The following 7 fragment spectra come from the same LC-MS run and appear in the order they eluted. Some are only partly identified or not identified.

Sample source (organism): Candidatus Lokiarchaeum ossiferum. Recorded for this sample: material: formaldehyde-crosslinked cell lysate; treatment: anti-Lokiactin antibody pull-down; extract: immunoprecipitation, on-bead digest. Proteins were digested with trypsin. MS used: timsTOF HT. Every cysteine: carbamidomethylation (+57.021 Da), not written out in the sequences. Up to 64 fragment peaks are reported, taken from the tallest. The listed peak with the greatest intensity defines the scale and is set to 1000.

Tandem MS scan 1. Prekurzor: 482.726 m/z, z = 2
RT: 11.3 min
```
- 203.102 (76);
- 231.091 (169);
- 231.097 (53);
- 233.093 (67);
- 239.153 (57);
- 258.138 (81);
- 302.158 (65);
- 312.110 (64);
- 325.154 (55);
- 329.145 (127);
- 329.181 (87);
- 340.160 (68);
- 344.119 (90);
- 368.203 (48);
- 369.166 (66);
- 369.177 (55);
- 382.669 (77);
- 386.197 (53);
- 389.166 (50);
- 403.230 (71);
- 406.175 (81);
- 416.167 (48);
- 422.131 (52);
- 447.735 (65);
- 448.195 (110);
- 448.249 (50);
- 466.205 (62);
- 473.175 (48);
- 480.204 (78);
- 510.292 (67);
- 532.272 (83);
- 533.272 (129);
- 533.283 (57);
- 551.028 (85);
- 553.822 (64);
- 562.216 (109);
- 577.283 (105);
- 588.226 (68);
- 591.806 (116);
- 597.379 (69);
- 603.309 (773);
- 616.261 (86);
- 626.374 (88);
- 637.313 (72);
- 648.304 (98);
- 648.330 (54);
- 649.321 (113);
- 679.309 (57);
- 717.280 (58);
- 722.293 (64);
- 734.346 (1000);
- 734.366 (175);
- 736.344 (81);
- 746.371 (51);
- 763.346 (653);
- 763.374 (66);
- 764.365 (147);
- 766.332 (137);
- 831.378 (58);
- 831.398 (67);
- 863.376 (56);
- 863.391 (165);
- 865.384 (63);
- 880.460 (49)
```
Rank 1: TEMAEQQK
Confidence in the match: 99%
Explained peaks:
```
- 203.102 (76) a2;
- 231.091 (169) ?;
- 231.097 (53) b2;
- 233.093 (67) ?;
- 239.153 (57) ?;
- 258.138 (81) ?;
- 302.158 (65) y5++;
- 312.110 (64) ?;
- 325.154 (55) ?;
- 329.145 (127) int. AEQ;
- 329.181 (87) ?;
- 340.160 (68) ?;
- 344.119 (90) ?;
- 368.203 (48) ?;
- 369.166 (66) ?;
- 369.177 (55) ?;
- 382.669 (77) ?;
- 386.197 (53) ?;
- 389.166 (50) ?;
- 403.230 (71) y3;
- 406.175 (81) ?;
- 416.167 (48) ?;
- 422.131 (52) ?;
- 447.735 (65) ?;
- 448.195 (110) ?;
- 448.249 (50) ?;
- 466.205 (62) ?;
- 473.175 (48) ?;
- 480.204 (78) ?;
- 510.292 (67) ?;
- 532.272 (83) y4;
- 533.272 (129) ?;
- 533.283 (57) ?;
- 551.028 (85) ?;
- 553.822 (64) ?;
- 562.216 (109) b5;
- 577.283 (105) ?;
- 588.226 (68) ?;
- 591.806 (116) ?;
- 597.379 (69) ?;
- 603.309 (773) y5;
- 616.261 (86) ?;
- 626.374 (88) ?;
- 637.313 (72) ?;
- 648.304 (98) ?;
- 648.330 (54) ?;
- 649.321 (113) ?;
- 679.309 (57) ?;
- 717.280 (58) ?;
- 722.293 (64) ?;
- 734.346 (1000) y6;
- 734.366 (175) ?;
- 736.344 (81) ?;
- 746.371 (51) ?;
- 763.346 (653) ?;
- 763.374 (66) ?;
- 764.365 (147) ?;
- 766.332 (137) ?;
- 831.378 (58) ?;
- 831.398 (67) ?;
- 863.376 (56) ?;
- 863.391 (165) y7;
- 865.384 (63) ?;
- 880.460 (49) ?
```

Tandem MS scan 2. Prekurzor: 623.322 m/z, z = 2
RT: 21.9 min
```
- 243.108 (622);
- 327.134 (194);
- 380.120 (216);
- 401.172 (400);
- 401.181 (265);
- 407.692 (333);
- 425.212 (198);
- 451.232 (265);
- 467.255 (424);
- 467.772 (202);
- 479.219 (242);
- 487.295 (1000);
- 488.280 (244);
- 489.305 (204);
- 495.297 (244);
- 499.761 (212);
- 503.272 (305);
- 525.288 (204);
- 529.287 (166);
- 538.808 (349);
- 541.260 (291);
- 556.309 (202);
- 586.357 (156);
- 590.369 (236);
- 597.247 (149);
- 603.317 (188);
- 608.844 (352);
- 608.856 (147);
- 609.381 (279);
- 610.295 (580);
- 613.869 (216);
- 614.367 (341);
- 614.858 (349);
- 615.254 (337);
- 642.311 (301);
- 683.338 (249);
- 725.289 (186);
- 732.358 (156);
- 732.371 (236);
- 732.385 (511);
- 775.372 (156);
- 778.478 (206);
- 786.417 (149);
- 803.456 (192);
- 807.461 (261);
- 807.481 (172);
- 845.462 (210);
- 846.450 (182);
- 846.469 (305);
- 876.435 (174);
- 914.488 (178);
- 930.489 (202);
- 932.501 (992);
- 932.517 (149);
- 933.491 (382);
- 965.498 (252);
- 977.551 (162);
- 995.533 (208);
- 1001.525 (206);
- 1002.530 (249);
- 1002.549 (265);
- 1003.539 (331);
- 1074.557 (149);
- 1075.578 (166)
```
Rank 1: GNAASINMPSRK
Confidence in the match: 99%
Explained peaks:
```
- 243.108 (622) b3;
- 327.134 (194) ?;
- 380.120 (216) ?;
- 401.172 (400) ?;
- 401.181 (265) b5;
- 407.692 (333) ?;
- 425.212 (198) ?;
- 451.232 (265) ?;
- 467.255 (424) ?;
- 467.772 (202) ?;
- 479.219 (242) ?;
- 487.295 (1000) y4;
- 488.280 (244) ?;
- 489.305 (204) ?;
- 495.297 (244) ?;
- 499.761 (212) ?;
- 503.272 (305) ?;
- 525.288 (204) ?;
- 529.287 (166) y10-NH3++;
- 538.808 (349) ?;
- 541.260 (291) b11-H2O++;
- 556.309 (202) ?;
- 586.357 (156) ?;
- 590.369 (236) ?;
- 597.247 (149) ?;
- 603.317 (188) ?;
- 608.844 (352) ?;
- 608.856 (147) ?;
- 609.381 (279) ?;
- 610.295 (580) b7-H2O;
- 613.869 (216) ?;
- 614.367 (341) ?;
- 614.858 (349) ?;
- 615.254 (337) ?;
- 642.311 (301) ?;
- 683.338 (249) ?;
- 725.289 (186) ?;
- 732.358 (156) ?;
- 732.371 (236) ?;
- 732.385 (511) y6;
- 775.372 (156) ?;
- 778.478 (206) ?;
- 786.417 (149) ?;
- 803.456 (192) ?;
- 807.461 (261) ?;
- 807.481 (172) ?;
- 845.462 (210) y7;
- 846.450 (182) ?;
- 846.469 (305) ?;
- 876.435 (174) ?;
- 914.488 (178) y8-H2O;
- 930.489 (202) ?;
- 932.501 (992) y8;
- 932.517 (149) ?;
- 933.491 (382) ?;
- 965.498 (252) ?;
- 977.551 (162) ?;
- 995.533 (208) ?;
- 1001.525 (206) ?;
- 1002.530 (249) ?;
- 1002.549 (265) ?;
- 1003.539 (331) y9;
- 1074.557 (149) y10;
- 1075.578 (166) ?
```

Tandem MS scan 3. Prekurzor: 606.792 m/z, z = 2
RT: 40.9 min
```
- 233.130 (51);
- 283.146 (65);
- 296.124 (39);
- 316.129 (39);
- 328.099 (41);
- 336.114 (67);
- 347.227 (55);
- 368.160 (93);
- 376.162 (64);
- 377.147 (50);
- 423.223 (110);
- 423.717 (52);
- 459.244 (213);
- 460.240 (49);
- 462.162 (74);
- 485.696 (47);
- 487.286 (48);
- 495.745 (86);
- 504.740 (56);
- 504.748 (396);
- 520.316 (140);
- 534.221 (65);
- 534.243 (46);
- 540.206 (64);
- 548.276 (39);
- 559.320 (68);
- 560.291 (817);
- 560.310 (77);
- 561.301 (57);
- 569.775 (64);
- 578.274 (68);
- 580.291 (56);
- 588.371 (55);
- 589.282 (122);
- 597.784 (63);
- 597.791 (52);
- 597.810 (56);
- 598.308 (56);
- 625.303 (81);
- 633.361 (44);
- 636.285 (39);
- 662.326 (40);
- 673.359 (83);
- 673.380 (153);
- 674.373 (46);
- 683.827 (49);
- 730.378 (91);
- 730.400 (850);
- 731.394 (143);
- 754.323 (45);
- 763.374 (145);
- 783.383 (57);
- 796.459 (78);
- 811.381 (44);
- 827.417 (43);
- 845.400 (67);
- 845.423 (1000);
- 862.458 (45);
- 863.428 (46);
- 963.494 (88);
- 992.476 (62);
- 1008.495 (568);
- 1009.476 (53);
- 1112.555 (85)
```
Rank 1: GFYDGLTFHR
Confidence in the match: 99%
Explained peaks:
```
- 233.130 (51) ?;
- 283.146 (65) ?;
- 296.124 (39) ?;
- 316.129 (39) ?;
- 328.099 (41) ?;
- 336.114 (67) ?;
- 347.227 (55) ?;
- 368.160 (93) b3;
- 376.162 (64) ?;
- 377.147 (50) ?;
- 423.223 (110) y7++;
- 423.717 (52) ?;
- 459.244 (213) y3;
- 460.240 (49) ?;
- 462.162 (74) ?;
- 485.696 (47) ?;
- 487.286 (48) ?;
- 495.745 (86) y8-H2O++;
- 504.740 (56) ?;
- 504.748 (396) y8++;
- 520.316 (140) ?;
- 534.221 (65) ?;
- 534.243 (46) ?;
- 540.206 (64) b5;
- 548.276 (39) ?;
- 559.320 (68) ?;
- 560.291 (817) y4;
- 560.310 (77) ?;
- 561.301 (57) ?;
- 569.775 (64) y9-NH3++;
- 578.274 (68) y9++;
- 580.291 (56) ?;
- 588.371 (55) ?;
- 589.282 (122) ?;
- 597.784 (63) ?;
- 597.791 (52) precursor-H2O++;
- 597.810 (56) ?;
- 598.308 (56) ?;
- 625.303 (81) ?;
- 633.361 (44) ?;
- 636.285 (39) ?;
- 662.326 (40) ?;
- 673.359 (83) ?;
- 673.380 (153) y5;
- 674.373 (46) ?;
- 683.827 (49) ?;
- 730.378 (91) ?;
- 730.400 (850) y6;
- 731.394 (143) ?;
- 754.323 (45) ?;
- 763.374 (145) ?;
- 783.383 (57) ?;
- 796.459 (78) ?;
- 811.381 (44) ?;
- 827.417 (43) y7-H2O;
- 845.400 (67) ?;
- 845.423 (1000) y7;
- 862.458 (45) ?;
- 863.428 (46) ?;
- 963.494 (88) ?;
- 992.476 (62) ?;
- 1008.495 (568) y8;
- 1009.476 (53) ?;
- 1112.555 (85) ?
```

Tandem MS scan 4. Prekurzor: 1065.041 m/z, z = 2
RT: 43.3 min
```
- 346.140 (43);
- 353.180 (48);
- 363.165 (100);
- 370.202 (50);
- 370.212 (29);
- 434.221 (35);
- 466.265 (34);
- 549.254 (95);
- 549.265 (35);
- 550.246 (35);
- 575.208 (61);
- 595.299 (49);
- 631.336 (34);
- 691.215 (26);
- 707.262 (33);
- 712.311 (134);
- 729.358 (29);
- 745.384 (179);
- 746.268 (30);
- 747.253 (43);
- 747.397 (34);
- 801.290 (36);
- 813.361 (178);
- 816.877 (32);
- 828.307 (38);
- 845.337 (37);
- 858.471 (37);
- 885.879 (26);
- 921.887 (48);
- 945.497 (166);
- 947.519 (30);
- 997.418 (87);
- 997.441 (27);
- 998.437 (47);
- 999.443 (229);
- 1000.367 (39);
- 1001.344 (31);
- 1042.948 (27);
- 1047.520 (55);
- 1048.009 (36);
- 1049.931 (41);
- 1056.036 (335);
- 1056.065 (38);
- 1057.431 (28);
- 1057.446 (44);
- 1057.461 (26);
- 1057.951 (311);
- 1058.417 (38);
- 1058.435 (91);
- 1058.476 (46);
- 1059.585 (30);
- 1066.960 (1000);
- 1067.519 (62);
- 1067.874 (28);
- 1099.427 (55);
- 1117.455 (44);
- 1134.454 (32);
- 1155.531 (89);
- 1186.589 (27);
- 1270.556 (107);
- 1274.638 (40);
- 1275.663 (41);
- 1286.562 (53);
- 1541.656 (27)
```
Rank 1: QQILENESELSINQNELK
Confidence in the match: 90%
Explained peaks:
```
- 346.140 (43) ?;
- 353.180 (48) b3-NH3;
- 363.165 (100) ?;
- 370.202 (50) ?;
- 370.212 (29) b3;
- 434.221 (35) ?;
- 466.265 (34) b4-NH3;
- 549.254 (95) ?;
- 549.265 (35) ?;
- 550.246 (35) ?;
- 575.208 (61) ?;
- 595.299 (49) b5-NH3;
- 631.336 (34) y5;
- 691.215 (26) ?;
- 707.262 (33) ?;
- 712.311 (134) ?;
- 729.358 (29) ?;
- 745.384 (179) y6;
- 746.268 (30) ?;
- 747.253 (43) ?;
- 747.397 (34) ?;
- 801.290 (36) ?;
- 813.361 (178) ?;
- 816.877 (32) ?;
- 828.307 (38) ?;
- 845.337 (37) ?;
- 858.471 (37) y7;
- 885.879 (26) ?;
- 921.887 (48) ?;
- 945.497 (166) y8;
- 947.519 (30) ?;
- 997.418 (87) ?;
- 997.441 (27) ?;
- 998.437 (47) ?;
- 999.443 (229) ?;
- 1000.367 (39) ?;
- 1001.344 (31) ?;
- 1042.948 (27) ?;
- 1047.520 (55) ?;
- 1048.009 (36) ?;
- 1049.931 (41) ?;
- 1056.036 (335) precursor-H2O++;
- 1056.065 (38) ?;
- 1057.431 (28) ?;
- 1057.446 (44) ?;
- 1057.461 (26) ?;
- 1057.951 (311) ?;
- 1058.417 (38) ?;
- 1058.435 (91) ?;
- 1058.476 (46) ?;
- 1059.585 (30) ?;
- 1066.960 (1000) ?;
- 1067.519 (62) ?;
- 1067.874 (28) ?;
- 1099.427 (55) ?;
- 1117.455 (44) ?;
- 1134.454 (32) ?;
- 1155.531 (89) ?;
- 1186.589 (27) ?;
- 1270.556 (107) ?;
- 1274.638 (40) y11;
- 1275.663 (41) ?;
- 1286.562 (53) ?;
- 1541.656 (27) ?
```

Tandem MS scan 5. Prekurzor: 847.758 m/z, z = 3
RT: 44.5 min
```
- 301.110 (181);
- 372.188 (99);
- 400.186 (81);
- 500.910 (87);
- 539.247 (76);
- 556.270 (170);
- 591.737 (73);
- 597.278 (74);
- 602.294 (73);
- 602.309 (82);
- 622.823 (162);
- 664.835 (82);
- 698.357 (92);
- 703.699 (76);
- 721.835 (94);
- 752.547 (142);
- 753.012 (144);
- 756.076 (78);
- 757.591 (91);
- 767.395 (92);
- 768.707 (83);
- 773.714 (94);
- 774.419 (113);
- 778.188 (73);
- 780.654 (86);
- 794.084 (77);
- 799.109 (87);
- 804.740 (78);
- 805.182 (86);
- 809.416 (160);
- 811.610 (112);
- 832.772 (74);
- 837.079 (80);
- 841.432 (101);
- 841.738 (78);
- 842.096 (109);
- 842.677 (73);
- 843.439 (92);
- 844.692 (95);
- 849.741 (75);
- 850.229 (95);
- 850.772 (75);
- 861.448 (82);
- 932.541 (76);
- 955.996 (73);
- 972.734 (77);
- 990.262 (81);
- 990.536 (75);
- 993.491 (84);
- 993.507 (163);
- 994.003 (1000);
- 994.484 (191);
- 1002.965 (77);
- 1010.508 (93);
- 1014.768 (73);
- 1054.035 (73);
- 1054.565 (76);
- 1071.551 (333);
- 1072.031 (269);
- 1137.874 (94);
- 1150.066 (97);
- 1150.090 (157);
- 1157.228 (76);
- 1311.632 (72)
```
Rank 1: DQGVGVPQNVHQHIFEPYFTTK
Confidence in the match: 60%
Explained peaks:
```
- 301.110 (181) b3;
- 372.188 (99) a4;
- 400.186 (81) b4;
- 500.910 (87) ?;
- 539.247 (76) b6-NH3;
- 556.270 (170) b6;
- 591.737 (73) ?;
- 597.278 (74) ?;
- 602.294 (73) ?;
- 602.309 (82) ?;
- 622.823 (162) ?;
- 664.835 (82) ?;
- 698.357 (92) ?;
- 703.699 (76) ?;
- 721.835 (94) ?;
- 752.547 (142) ?;
- 753.012 (144) ?;
- 756.076 (78) ?;
- 757.591 (91) ?;
- 767.395 (92) ?;
- 768.707 (83) ?;
- 773.714 (94) ?;
- 774.419 (113) ?;
- 778.188 (73) ?;
- 780.654 (86) ?;
- 794.084 (77) ?;
- 799.109 (87) ?;
- 804.740 (78) ?;
- 805.182 (86) ?;
- 809.416 (160) ?;
- 811.610 (112) ?;
- 832.772 (74) ?;
- 837.079 (80) ?;
- 841.432 (101) ?;
- 841.738 (78) precursor-H2O+++;
- 842.096 (109) precursor-NH3+++;
- 842.677 (73) ?;
- 843.439 (92) ?;
- 844.692 (95) ?;
- 849.741 (75) ?;
- 850.229 (95) ?;
- 850.772 (75) ?;
- 861.448 (82) ?;
- 932.541 (76) ?;
- 955.996 (73) ?;
- 972.734 (77) ?;
- 990.262 (81) ?;
- 990.536 (75) ?;
- 993.491 (84) y16++;
- 993.507 (163) ?;
- 994.003 (1000) ?;
- 994.484 (191) b10;
- 1002.965 (77) ?;
- 1010.508 (93) ?;
- 1014.768 (73) ?;
- 1054.035 (73) ?;
- 1054.565 (76) ?;
- 1071.551 (333) y18++;
- 1072.031 (269) ?;
- 1137.874 (94) ?;
- 1150.066 (97) ?;
- 1150.090 (157) ?;
- 1157.228 (76) ?;
- 1311.632 (72) ?
```

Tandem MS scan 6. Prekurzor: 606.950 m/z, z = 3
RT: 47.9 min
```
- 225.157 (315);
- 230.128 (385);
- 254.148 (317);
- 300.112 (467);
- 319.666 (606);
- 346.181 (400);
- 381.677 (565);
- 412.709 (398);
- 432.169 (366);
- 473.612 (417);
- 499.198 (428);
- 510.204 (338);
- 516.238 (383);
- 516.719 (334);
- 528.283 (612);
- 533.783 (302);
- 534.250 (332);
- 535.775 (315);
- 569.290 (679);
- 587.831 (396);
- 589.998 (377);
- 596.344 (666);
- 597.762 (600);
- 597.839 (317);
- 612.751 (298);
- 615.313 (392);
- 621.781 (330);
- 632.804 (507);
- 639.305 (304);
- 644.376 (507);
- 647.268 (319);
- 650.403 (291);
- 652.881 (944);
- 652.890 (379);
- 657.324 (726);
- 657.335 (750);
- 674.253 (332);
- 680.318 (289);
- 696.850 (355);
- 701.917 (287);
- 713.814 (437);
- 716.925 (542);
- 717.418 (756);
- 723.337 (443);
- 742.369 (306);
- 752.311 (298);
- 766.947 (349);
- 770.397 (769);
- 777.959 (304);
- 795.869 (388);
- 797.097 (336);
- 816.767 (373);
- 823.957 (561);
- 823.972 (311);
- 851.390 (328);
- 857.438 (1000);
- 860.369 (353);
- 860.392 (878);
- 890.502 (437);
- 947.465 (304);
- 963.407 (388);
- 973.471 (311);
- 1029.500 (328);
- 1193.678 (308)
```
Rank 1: VEFHNYGDSLEFSFK
Confidence in the match: 99%
Explained peaks:
```
- 225.157 (315) ?;
- 230.128 (385) ?;
- 254.148 (317) ?;
- 300.112 (467) ?;
- 319.666 (606) ?;
- 346.181 (400) ?;
- 381.677 (565) ?;
- 412.709 (398) ?;
- 432.169 (366) ?;
- 473.612 (417) ?;
- 499.198 (428) ?;
- 510.204 (338) ?;
- 516.238 (383) ?;
- 516.719 (334) ?;
- 528.283 (612) y4;
- 533.783 (302) ?;
- 534.250 (332) ?;
- 535.775 (315) ?;
- 569.290 (679) ?;
- 587.831 (396) ?;
- 589.998 (377) ?;
- 596.344 (666) ?;
- 597.762 (600) ?;
- 597.839 (317) ?;
- 612.751 (298) ?;
- 615.313 (392) ?;
- 621.781 (330) ?;
- 632.804 (507) ?;
- 639.305 (304) y5-H2O;
- 644.376 (507) ?;
- 647.268 (319) ?;
- 650.403 (291) ?;
- 652.881 (944) ?;
- 652.890 (379) ?;
- 657.324 (726) y5;
- 657.335 (750) ?;
- 674.253 (332) ?;
- 680.318 (289) ?;
- 696.850 (355) ?;
- 701.917 (287) ?;
- 713.814 (437) y12-NH3++;
- 716.925 (542) ?;
- 717.418 (756) ?;
- 723.337 (443) ?;
- 742.369 (306) ?;
- 752.311 (298) ?;
- 766.947 (349) ?;
- 770.397 (769) y6;
- 777.959 (304) ?;
- 795.869 (388) y13++;
- 797.097 (336) ?;
- 816.767 (373) ?;
- 823.957 (561) ?;
- 823.972 (311) ?;
- 851.390 (328) y14-H2O++;
- 857.438 (1000) y7;
- 860.369 (353) ?;
- 860.392 (878) y14++;
- 890.502 (437) ?;
- 947.465 (304) ?;
- 963.407 (388) ?;
- 973.471 (311) ?;
- 1029.500 (328) y9;
- 1193.678 (308) ?
```

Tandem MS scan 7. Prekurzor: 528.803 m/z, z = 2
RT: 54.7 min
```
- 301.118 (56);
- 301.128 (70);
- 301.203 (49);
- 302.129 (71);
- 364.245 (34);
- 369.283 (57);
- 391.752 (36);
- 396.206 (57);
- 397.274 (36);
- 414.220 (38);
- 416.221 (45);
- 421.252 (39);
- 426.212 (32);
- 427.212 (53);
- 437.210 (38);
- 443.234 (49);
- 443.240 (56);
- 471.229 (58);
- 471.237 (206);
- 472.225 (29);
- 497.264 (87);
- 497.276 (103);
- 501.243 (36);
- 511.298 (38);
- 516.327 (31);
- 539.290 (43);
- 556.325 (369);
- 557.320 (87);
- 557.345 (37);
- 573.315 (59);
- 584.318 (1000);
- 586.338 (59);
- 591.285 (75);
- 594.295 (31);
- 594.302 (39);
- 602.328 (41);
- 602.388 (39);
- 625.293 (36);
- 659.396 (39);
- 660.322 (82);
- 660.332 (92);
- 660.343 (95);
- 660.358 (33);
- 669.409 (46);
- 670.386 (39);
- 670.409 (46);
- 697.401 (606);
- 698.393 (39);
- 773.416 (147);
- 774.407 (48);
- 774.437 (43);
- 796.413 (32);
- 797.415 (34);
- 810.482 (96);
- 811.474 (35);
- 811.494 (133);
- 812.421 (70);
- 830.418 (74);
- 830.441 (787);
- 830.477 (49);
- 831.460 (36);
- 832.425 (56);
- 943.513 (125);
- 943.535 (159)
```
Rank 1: ILGLYHLID
Confidence in the match: 99%
Explained peaks:
```
- 301.118 (56) ?;
- 301.128 (70) ?;
- 301.203 (49) ?;
- 302.129 (71) ?;
- 364.245 (34) ?;
- 369.283 (57) a4;
- 391.752 (36) ?;
- 396.206 (57) ?;
- 397.274 (36) b4;
- 414.220 (38) ?;
- 416.221 (45) ?;
- 421.252 (39) ?;
- 426.212 (32) ?;
- 427.212 (53) ?;
- 437.210 (38) ?;
- 443.234 (49) ?;
- 443.240 (56) ?;
- 471.229 (58) ?;
- 471.237 (206) ?;
- 472.225 (29) ?;
- 497.264 (87) ?;
- 497.276 (103) y4;
- 501.243 (36) ?;
- 511.298 (38) ?;
- 516.327 (31) ?;
- 539.290 (43) ?;
- 556.325 (369) ?;
- 557.320 (87) ?;
- 557.345 (37) ?;
- 573.315 (59) ?;
- 584.318 (1000) ?;
- 586.338 (59) ?;
- 591.285 (75) ?;
- 594.295 (31) ?;
- 594.302 (39) ?;
- 602.328 (41) ?;
- 602.388 (39) ?;
- 625.293 (36) ?;
- 659.396 (39) ?;
- 660.322 (82) ?;
- 660.332 (92) y5;
- 660.343 (95) ?;
- 660.358 (33) ?;
- 669.409 (46) a6;
- 670.386 (39) ?;
- 670.409 (46) ?;
- 697.401 (606) b6;
- 698.393 (39) ?;
- 773.416 (147) y6;
- 774.407 (48) ?;
- 774.437 (43) ?;
- 796.413 (32) ?;
- 797.415 (34) ?;
- 810.482 (96) b7;
- 811.474 (35) ?;
- 811.494 (133) ?;
- 812.421 (70) y7-H2O;
- 830.418 (74) ?;
- 830.441 (787) y7;
- 830.477 (49) ?;
- 831.460 (36) ?;
- 832.425 (56) ?;
- 943.513 (125) ?;
- 943.535 (159) y8
```